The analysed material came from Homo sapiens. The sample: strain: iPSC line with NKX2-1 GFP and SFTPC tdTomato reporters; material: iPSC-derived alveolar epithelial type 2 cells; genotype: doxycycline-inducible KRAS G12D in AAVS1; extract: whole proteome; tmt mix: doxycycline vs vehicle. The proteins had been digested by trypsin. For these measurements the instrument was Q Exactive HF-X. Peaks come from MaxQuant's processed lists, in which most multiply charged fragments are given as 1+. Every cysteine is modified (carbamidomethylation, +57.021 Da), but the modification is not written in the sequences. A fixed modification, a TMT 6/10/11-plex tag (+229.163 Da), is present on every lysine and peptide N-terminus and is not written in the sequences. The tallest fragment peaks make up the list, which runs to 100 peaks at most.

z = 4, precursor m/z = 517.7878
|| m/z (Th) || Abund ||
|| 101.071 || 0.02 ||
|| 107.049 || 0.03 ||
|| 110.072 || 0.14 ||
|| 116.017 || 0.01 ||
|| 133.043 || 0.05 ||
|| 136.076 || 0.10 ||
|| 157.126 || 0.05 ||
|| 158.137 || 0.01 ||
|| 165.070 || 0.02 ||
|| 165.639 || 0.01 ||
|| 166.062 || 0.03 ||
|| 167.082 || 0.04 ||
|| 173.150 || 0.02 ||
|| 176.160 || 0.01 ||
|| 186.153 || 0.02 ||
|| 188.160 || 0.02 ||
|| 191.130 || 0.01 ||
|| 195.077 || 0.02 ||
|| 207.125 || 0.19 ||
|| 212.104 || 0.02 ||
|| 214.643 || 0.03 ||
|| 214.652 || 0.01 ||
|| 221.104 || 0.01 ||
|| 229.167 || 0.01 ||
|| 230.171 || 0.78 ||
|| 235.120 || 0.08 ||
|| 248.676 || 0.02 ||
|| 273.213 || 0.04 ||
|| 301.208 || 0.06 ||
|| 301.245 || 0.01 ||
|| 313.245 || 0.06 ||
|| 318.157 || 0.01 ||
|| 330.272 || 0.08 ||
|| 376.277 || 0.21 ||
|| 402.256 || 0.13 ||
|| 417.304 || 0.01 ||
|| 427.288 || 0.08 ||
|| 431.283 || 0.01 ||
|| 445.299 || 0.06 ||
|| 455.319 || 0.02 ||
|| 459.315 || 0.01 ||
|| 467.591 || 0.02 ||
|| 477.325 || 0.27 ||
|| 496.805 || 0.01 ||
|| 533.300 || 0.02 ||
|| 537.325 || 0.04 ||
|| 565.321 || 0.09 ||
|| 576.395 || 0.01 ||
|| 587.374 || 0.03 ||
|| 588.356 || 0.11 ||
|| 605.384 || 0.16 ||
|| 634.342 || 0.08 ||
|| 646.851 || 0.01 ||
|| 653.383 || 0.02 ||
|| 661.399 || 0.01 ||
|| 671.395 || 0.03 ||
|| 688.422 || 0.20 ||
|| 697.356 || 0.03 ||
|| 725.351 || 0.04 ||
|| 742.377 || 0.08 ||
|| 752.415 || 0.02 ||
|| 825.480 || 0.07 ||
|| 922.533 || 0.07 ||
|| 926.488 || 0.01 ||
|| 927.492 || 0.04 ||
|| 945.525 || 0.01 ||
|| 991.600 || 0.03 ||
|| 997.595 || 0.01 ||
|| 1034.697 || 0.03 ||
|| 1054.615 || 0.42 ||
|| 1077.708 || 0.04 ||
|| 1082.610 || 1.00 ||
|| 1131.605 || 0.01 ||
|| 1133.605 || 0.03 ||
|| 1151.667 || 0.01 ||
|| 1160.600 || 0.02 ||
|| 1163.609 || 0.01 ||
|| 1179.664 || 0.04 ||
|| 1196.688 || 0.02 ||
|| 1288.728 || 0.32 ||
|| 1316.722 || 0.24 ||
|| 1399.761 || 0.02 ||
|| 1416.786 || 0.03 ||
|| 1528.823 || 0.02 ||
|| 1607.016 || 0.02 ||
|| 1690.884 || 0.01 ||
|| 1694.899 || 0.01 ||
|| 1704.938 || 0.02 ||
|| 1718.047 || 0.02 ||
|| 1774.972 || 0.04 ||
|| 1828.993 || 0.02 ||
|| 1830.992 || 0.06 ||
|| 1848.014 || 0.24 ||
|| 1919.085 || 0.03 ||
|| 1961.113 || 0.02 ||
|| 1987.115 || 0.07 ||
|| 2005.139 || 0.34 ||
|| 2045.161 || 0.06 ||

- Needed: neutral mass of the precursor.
  M = (m/z − 1.00728) × 4 = 2067.122 Da.

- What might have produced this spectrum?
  {"ATYCKPHM[+15.9949]QTK": "99%"}

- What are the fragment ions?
  376.28 -> y_1, 477.33 -> y_2, 605.38 -> y_3, 752.42 -> y_4, 301.21 -> b_1, 402.26 -> b_2, 565.32 -> b_3, 725.35 -> b_4, 1082.61 -> b_5, 1179.66 -> b_6, 1316.72 -> b_7, 459.32 -> y_2-H2O, 587.37 -> y_3-H2O, 588.36 -> y_3-NH3, 688.42 -> y_4-CH4SO, 825.48 -> y_5-CH4SO, 922.53 -> y_6-CH4SO, 533.30 -> b_5-NH3^2, 1399.76 -> b_8-CH4SO, 273.21 -> a_1, 537.33 -> a_3, 697.36 -> a_4, 1054.62 -> a_5, 1151.67 -> a_6, 1288.73 -> a_7, 101.07 -> imm. Q, 110.07 -> imm. H, 133.04 -> imm. C(cam), 136.08 -> imm. Y, 230.17 -> tag ion

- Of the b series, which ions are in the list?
  b1, b2, b3, b4, b5, b6 and b7.